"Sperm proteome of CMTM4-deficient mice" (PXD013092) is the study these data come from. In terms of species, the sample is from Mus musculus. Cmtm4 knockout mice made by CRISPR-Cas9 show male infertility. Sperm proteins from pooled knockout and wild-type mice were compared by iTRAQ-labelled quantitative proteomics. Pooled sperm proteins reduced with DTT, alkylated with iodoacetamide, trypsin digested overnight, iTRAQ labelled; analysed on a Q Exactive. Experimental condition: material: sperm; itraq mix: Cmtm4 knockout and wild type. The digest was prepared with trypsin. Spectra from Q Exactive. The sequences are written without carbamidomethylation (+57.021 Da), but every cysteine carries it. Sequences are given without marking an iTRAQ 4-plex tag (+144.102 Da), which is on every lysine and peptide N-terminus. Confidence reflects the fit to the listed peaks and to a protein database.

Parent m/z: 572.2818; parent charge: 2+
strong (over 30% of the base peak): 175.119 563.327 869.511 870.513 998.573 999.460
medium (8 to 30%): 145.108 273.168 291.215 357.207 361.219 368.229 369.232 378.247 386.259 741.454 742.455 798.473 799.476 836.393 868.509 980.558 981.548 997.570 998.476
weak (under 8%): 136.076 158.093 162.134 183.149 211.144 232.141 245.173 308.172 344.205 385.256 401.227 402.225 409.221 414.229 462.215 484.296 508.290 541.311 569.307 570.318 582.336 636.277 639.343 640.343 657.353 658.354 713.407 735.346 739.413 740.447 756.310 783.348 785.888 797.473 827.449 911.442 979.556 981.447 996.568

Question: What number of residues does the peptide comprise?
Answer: 8 residues.

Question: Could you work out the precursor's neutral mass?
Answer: Subtract 1.00728 from the m/z and multiply the result by 2: 1142.549 Da.

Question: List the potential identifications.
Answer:
1) YTVCDSVR	very strong, 99%

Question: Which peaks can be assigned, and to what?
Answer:
175.12  y1
145.11  cleaved tag
836.39  y7
361.22  y3
636.28  y5
735.35  y6
136.08  immonium Y
783.35  b5
158.09  y1-NH3
308.17  b1
508.29  b3
409.22  b2

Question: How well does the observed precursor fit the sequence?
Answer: Theoretical m/z = 572.2829, thus error = -1.9 ppm.